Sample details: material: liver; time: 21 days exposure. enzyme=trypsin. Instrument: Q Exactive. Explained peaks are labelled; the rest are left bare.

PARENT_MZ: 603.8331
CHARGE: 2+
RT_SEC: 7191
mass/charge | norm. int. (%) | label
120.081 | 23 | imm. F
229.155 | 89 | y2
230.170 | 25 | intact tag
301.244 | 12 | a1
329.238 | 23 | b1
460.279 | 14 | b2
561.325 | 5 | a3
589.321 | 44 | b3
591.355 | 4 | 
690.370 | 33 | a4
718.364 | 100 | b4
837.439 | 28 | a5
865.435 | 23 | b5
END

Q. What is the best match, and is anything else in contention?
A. [TMT6plex]-VMEEFLPL 0.99

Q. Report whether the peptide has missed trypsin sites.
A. Missed sites: 0.

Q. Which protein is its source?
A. Aldehyde dehydrogenase family 3 member A2b isoform X1 (aldh3a2b, A0AC58I8M7), residues 149 to 156.

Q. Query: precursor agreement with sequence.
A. Calculated m/z: 603.8357; error: -4.3 ppm.